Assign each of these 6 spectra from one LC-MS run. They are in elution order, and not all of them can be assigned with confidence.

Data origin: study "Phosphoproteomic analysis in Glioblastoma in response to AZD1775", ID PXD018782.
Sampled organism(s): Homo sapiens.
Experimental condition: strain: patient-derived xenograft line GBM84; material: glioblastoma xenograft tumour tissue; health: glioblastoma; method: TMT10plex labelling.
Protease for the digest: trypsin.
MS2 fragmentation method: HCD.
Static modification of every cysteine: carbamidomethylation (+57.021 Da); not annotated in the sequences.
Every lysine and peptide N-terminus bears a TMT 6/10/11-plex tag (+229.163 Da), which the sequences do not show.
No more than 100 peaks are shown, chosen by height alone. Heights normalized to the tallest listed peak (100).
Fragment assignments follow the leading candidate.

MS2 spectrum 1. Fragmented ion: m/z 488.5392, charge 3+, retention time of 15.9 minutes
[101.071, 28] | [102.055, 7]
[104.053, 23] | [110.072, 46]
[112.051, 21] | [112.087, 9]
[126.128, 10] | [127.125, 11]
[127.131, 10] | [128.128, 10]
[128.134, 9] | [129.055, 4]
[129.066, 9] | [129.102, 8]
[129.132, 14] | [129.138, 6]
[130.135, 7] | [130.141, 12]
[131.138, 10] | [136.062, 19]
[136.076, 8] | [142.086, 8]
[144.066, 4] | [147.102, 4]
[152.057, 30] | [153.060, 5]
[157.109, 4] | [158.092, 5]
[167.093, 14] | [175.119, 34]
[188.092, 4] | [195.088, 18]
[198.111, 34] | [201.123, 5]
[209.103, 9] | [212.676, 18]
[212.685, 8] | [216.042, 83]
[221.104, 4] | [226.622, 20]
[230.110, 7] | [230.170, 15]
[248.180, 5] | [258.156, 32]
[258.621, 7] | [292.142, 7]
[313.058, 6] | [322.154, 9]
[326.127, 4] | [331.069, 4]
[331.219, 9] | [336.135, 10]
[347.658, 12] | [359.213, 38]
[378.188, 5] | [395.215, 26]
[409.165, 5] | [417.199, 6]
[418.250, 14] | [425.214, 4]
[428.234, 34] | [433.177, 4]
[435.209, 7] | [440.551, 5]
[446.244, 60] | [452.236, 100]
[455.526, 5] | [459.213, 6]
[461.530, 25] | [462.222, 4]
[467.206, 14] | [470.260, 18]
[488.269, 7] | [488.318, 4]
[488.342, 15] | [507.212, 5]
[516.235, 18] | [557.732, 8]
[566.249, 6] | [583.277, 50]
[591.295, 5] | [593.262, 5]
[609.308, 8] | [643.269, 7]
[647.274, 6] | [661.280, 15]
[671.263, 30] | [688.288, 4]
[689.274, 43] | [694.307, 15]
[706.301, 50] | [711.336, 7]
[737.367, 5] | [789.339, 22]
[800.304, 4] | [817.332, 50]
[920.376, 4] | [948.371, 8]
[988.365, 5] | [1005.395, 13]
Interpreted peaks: 101.071 [imm(Q)] | 102.055 [imm(E)] | 104.053 [imm(M)] | 110.072 [imm(H)] | 112.087 [imm(R-NH3)] | 126.128 [tag reporter] | 127.125 [tag reporter] | 127.131 [tag reporter] | 128.128 [tag reporter] | 128.134 [tag reporter] | 129.132 [tag reporter] | 129.138 [tag reporter] | 130.135 [tag reporter] | 130.141 [tag reporter] | 131.138 [tag reporter] | 136.076 [imm(Y)] | 157.109 [y1-H2O] | 158.092 [y1-NH3] | 175.119 [y1] | 198.111 [y3-CH4SO 2+] | 216.042 [imm(Y(ph))] | 226.622 [y4-CH4SO 2+] | 230.110 [y3 2+] | 230.170 [cleaved tag] | 258.156 [y2-CH4SO] | 258.621 [y4 2+] | 322.154 [y2] | 326.127 [int MGH] | 331.219 [a1] | 359.213 [b1] | 395.215 [y3-CH4SO] | 418.250 [a2] | 428.234 [b2-H2O] | 446.244 [b2] | 452.236 [y4-CH4SO] | 459.213 [y3] | 467.206 [precursor-CH4SO 3+] | 516.235 [y4] | 583.277 [y5-CH4SO] | 647.274 [y5] | 661.280 [a3] | 671.263 [b3-H2O] | 689.274 [b3] | 711.336 [y6-CH4SO] | 789.339 [a4] | 800.304 [b4-NH3] | 817.332 [b4] | 920.376 [a5] | 948.371 [b5] | 988.365 [b6-NH3] | 1005.395 [b6]
Candidates, best first:
#1 ESY[+79.9663]QMGHM[+15.9949]R: 0.99
Elemental formula: C54[13C]4H92N16[15N]O21PS2 | Cleavages seen: 8 of 8 | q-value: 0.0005

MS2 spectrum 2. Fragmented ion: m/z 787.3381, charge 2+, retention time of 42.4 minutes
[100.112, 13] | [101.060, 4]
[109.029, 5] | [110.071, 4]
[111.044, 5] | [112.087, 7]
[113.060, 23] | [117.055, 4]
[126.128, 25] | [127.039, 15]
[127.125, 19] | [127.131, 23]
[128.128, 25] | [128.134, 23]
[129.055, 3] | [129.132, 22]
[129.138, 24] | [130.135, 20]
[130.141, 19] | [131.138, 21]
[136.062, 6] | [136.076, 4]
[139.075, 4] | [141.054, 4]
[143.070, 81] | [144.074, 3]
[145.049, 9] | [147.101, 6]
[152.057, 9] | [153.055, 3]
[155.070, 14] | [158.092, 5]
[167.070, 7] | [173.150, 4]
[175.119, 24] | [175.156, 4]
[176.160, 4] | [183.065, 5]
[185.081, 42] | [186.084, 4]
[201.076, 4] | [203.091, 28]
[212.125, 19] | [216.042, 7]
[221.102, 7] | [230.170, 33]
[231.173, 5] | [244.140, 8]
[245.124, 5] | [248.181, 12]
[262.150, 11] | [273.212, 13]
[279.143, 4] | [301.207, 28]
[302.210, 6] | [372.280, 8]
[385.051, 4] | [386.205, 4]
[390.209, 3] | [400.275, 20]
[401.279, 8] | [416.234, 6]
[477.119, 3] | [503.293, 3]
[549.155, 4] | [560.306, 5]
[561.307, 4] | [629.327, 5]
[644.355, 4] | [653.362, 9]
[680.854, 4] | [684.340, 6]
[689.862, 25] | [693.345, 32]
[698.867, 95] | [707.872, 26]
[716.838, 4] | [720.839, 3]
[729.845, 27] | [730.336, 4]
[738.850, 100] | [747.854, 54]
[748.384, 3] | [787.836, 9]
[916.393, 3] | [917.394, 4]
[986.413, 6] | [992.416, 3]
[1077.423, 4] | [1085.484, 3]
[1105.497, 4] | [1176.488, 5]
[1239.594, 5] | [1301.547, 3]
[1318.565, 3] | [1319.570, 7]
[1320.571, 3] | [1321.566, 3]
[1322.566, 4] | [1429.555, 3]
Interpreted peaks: 112.087 [imm(R-NH3)] | 126.128 [tag reporter] | 127.125 [tag reporter] | 127.131 [tag reporter] | 128.128 [tag reporter] | 128.134 [tag reporter] | 129.132 [tag reporter] | 129.138 [tag reporter] | 130.135 [tag reporter] | 130.141 [tag reporter] | 131.138 [tag reporter] | 136.076 [imm(Y)] | 158.092 [y1-NH3] | 175.119 [y1] | 216.042 [imm(Y(ph))] | 230.170 [cleaved tag] | 231.173 [cleaved tag 13C] | 244.140 [y2-H2O] | 245.124 [y2-NH3] | 262.150 [y2] | 273.212 [a1] | 301.207 [b1] | 302.210 [b1 13C] | 372.280 [a2] | 390.209 [y3] | 400.275 [b2] | 401.279 [b2 13C] | 503.293 [y4] | 560.306 [b3] | 629.327 [b4-H3PO4] | 916.393 [y7-H3PO4]
Candidates, best first:
#1 AVCS[+79.9663]TY[+79.9663]LQSR: 0.65
#2 AVCST[+79.9663]Y[+79.9663]LQSR: 0.20
The fragments leave the site open.

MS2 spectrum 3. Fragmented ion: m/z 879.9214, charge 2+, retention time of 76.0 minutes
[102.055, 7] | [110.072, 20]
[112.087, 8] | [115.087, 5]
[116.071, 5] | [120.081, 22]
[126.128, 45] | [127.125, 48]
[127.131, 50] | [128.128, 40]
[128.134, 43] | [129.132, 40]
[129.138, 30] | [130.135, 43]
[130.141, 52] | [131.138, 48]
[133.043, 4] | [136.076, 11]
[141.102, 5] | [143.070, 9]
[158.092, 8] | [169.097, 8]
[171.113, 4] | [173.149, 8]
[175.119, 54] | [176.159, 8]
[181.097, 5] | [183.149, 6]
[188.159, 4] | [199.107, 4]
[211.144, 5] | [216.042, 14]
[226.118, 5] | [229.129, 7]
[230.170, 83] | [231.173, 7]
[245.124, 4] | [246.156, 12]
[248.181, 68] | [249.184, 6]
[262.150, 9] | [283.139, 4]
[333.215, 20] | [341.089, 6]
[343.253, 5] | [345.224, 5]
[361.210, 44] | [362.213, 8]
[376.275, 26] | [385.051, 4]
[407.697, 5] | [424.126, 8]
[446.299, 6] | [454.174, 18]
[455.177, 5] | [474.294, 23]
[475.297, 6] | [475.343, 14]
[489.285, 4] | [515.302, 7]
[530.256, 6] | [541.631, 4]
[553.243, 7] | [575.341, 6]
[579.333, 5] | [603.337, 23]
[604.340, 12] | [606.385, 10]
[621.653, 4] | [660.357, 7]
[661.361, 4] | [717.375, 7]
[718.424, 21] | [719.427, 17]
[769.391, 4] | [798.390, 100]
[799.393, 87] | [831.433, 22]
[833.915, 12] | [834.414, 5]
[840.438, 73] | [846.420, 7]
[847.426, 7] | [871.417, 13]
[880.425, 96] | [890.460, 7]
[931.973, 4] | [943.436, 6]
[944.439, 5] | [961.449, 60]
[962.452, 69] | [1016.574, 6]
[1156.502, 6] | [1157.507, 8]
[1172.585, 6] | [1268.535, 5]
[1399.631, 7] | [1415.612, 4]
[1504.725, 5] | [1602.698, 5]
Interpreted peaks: 102.055 [imm(E)] | 112.087 [imm(R-NH3)] | 126.128 [tag reporter] | 127.125 [tag reporter] | 127.131 [tag reporter] | 128.128 [tag reporter] | 128.134 [tag reporter] | 129.132 [tag reporter] | 129.138 [tag reporter] | 130.135 [tag reporter] | 130.141 [tag reporter] | 131.138 [tag reporter] | 136.076 [imm(Y)] | 158.092 [y1-NH3] | 175.119 [y1] | 216.042 [imm(Y(ph))] | 229.129 [y2-NH3] | 230.170 [cleaved tag] | 231.173 [cleaved tag 13C] | 246.156 [y2] | 333.215 [a1] | 345.224 [y3] | 361.210 [b1] | 362.213 [b1 13C] | 446.299 [a2] | 454.174 [int PLY[+79.9663]] | 455.177 [int PLY[+79.9663] 13C] | 474.294 [b2] | 475.297 [b2 13C] | 553.243 [int PLY[+79.9663]V] | 575.341 [a3] | 603.337 [b3] | 604.340 [b3 13C] | 660.357 [b4] | 661.361 [b4 13C] | 717.375 [b5] | 798.390 [y6] | 799.393 [y6 13C] | 846.420 [b6] | 847.426 [b6 13C] | 943.436 [b7-H2O] | 944.439 [b7-H2O 13C] | 961.449 [b7] | 962.452 [b7 13C] | 1156.502 [y10] | 1157.507 [y10 13C]
Candidates, best first:
#1 MLEGGEDPLY[+79.9663]VAR: 0.99
Elemental formula: C71[13C]4H121N17[15N]O26PS | Cleavages seen: 10 of 12 | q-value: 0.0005

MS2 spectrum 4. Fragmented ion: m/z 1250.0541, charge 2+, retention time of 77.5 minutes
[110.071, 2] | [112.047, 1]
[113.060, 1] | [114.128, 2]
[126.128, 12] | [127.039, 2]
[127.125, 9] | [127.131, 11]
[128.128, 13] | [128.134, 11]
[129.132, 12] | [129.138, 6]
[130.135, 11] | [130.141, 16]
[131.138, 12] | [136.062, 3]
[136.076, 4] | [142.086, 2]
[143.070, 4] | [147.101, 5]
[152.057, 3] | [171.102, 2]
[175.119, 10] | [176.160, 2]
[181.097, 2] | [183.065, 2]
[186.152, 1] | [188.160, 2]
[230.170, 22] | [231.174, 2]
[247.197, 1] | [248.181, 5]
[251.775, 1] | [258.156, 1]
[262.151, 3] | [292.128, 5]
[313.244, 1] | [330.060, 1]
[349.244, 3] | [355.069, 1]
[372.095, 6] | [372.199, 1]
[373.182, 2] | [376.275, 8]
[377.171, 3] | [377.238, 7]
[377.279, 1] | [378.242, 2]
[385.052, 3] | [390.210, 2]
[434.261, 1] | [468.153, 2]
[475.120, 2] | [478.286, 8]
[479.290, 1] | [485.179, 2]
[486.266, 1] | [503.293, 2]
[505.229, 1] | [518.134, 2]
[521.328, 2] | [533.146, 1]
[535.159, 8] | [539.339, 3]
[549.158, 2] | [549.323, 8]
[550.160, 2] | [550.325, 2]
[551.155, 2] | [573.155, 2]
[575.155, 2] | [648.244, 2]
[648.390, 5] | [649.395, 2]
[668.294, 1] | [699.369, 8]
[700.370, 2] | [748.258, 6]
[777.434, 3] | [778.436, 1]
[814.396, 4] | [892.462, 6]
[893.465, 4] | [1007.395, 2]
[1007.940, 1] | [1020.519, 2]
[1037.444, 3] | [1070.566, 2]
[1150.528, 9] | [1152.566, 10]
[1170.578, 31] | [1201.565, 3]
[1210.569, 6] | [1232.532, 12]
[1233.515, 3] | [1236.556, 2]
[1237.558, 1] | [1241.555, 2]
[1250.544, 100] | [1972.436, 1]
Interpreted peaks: 126.128 [tag reporter] | 127.125 [tag reporter] | 127.131 [tag reporter] | 128.128 [tag reporter] | 128.134 [tag reporter] | 129.132 [tag reporter] | 129.138 [tag reporter] | 130.135 [tag reporter] | 130.141 [tag reporter] | 131.138 [tag reporter] | 136.076 [imm(Y)] | 230.170 [cleaved tag] | 231.174 [cleaved tag 13C] | 349.244 [a1] | 376.275 [y1] | 377.238 [b1] | 377.279 [y1 13C] | 378.242 [b1 13C] | 478.286 [b2] | 479.290 [b2 13C] | 521.328 [a3] | 535.159 [int QY[+79.9663]Y] | 539.339 [y2] | 549.323 [b3] | 550.325 [b3 13C] | 648.390 [b4] | 649.395 [b4 13C] | 699.369 [y3] | 700.370 [y3 13C] | 777.434 [b5] | 778.436 [b5 13C] | 814.396 [y4] | 892.462 [b6] | 893.465 [b6 13C] | 1020.519 [b7] | 1236.556 [y7] | 1237.558 [y7 13C]
Candidates, best first:
#1 FTAVEDQY[+79.9663]YCVDCYK: 0.95
Elemental formula: C103[13C]8H162N21[15N]2O36PS2 | Cleavages seen: 12 of 14 | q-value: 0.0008

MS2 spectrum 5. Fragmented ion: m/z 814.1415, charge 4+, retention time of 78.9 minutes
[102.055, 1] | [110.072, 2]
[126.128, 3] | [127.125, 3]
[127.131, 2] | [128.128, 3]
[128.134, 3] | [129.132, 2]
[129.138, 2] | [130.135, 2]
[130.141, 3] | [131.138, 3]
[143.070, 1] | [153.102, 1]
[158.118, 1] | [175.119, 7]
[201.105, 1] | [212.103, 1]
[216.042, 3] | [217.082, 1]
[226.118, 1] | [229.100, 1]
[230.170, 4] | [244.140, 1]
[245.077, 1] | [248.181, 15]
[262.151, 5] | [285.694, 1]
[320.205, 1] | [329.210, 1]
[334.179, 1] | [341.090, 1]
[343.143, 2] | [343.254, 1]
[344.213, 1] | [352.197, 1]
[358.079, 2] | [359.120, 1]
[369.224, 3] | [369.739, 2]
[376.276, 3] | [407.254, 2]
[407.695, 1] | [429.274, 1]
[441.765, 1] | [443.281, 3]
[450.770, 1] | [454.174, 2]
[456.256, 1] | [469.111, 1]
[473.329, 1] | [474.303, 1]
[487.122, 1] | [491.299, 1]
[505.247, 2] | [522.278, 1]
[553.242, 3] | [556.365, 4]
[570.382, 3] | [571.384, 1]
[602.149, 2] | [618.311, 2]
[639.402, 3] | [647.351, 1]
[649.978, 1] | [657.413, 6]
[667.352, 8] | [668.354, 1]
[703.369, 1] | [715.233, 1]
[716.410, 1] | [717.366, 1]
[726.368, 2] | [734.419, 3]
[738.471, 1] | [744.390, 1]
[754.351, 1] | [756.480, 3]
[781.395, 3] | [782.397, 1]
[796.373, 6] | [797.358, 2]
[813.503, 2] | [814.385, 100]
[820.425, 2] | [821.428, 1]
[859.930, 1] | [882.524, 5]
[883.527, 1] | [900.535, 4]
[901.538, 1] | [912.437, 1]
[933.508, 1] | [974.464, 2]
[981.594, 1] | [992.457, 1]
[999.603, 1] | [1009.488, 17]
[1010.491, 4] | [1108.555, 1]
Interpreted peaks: 102.055 [imm(E)] | 126.128 [tag reporter] | 127.125 [tag reporter] | 127.131 [tag reporter] | 128.128 [tag reporter] | 128.134 [tag reporter] | 129.132 [tag reporter] | 129.138 [tag reporter] | 130.135 [tag reporter] | 130.141 [tag reporter] | 131.138 [tag reporter] | 175.119 [y1] | 201.105 [int PM-CO] | 212.103 [int NP] | 216.042 [imm(Y(ph))] | 217.082 [int SE] | 229.100 [int PM] | 230.170 [cleaved tag] | 245.077 [int DE] | 334.179 [y6 2+] | 343.143 [int PMN] | 344.213 [b1] | 352.197 [y3-NH3] | 358.079 [int NY[+79.9663]] | 359.120 [int DEN] | 369.224 [y3] | 443.281 [b2] | 456.256 [y4] | 469.111 [int ENY[+79.9663]-H2O] | 487.122 [int ENY[+79.9663]] | 505.247 [y9 2+] | 556.365 [b3] | 602.149 [int DENY[+79.9663]] | 639.402 [b4-H2O] | 657.413 [b4] | 667.352 [y6] | 668.354 [y6 13C] | 738.471 [b5-H2O] | 756.480 [b5] | 781.395 [y7] | 782.397 [y7 13C] | 882.524 [b7-H2O] | 883.527 [b7-H2O 13C] | 900.535 [b7] | 901.538 [b7 13C] | 912.437 [y8] | 981.594 [b8-H2O] | 992.457 [y9-NH3] | 999.603 [b8] | 1009.488 [y9] | 1010.491 [y9 13C] | 1108.555 [y10]
Candidates, best first:
#1 NVLTVGSVSSEELDENY[+79.9663]VPMNPNSPPR: 0.80
#2 NVLTVGSVSS[+79.9663]EELDENYVPMNPNSPPR: 0.15
The fragments leave the site open.

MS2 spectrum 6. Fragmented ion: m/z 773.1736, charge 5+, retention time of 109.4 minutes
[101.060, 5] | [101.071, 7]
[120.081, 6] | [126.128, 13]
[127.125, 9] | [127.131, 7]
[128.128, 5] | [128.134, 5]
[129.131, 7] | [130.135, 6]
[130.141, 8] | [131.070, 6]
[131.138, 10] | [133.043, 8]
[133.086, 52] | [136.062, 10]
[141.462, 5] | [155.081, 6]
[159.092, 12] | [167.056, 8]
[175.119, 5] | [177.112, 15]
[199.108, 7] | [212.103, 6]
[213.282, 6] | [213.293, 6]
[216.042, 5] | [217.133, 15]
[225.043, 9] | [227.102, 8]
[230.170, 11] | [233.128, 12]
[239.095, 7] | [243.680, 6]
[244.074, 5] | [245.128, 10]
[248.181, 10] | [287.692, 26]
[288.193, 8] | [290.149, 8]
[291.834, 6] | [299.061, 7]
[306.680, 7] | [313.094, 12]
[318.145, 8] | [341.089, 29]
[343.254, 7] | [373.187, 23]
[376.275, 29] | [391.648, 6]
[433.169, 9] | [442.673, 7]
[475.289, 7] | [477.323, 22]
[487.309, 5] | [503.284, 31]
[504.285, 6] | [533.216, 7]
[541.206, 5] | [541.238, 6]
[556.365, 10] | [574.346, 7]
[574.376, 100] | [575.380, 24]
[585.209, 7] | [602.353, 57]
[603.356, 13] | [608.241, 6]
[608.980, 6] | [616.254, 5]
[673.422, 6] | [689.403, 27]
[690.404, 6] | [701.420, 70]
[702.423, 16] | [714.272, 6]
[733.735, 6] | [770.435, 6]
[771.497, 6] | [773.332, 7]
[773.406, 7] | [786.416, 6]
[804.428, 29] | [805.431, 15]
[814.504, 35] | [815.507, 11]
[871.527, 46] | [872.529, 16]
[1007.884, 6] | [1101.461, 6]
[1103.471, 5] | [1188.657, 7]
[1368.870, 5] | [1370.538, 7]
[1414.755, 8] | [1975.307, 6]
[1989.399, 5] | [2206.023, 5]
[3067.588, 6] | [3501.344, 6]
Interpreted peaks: 101.071 [imm(Q)] | 120.081 [imm(F)] | 126.128 [tag reporter] | 127.125 [tag reporter] | 127.131 [tag reporter] | 128.128 [tag reporter] | 128.134 [tag reporter] | 129.131 [tag reporter] | 130.135 [tag reporter] | 130.141 [tag reporter] | 131.138 [tag reporter] | 133.043 [imm(C(cam))] | 155.081 [int GP] | 159.092 [imm(W)] | 199.108 [int PT] | 212.103 [int NP] | 216.042 [imm(Y(ph))] | 217.133 [int PF-CO] | 227.102 [int PE] | 230.170 [cleaved tag] | 245.128 [int PF] | 287.692 [y3 2+] | 288.193 [y3 2+ 13C] | 313.094 [int PY[+79.9663]-CO] | 318.145 [int GPY] | 341.089 [int PY[+79.9663]] | 343.254 [b1] | 373.187 [int PFQ] | 376.275 [y1] | 475.289 [a2] | 477.323 [y2] | 503.284 [b2] | 504.285 [b2 13C] | 533.216 [int PFQC] | 541.238 [int PEWQ] | 556.365 [y3-H2O] | 574.376 [y3] | 575.380 [y3 13C] | 585.209 [int PY[+79.9663]PF] | 602.353 [b3] | 603.356 [b3 13C] | 673.422 [a4] | 689.403 [y4] | 690.404 [y4 13C] | 701.420 [b4] | 702.423 [b4 13C] | 786.416 [y5-H2O] | 804.428 [y5] | 805.431 [y5 13C] | 814.504 [b5] | 815.507 [b5 13C] | 871.527 [b6] | 872.529 [b6 13C] | 1188.657 [b9] | 1414.755 [b11]
Candidates, best first:
#1 LCVVLGPYGPEWQENPY[+79.9663]PFQCTIDDPTK: 0.75
#2 LCVVLGPYGPEWQENPYPFQCT[+79.9663]IDDPTK: 0.15
The fragments leave the site open.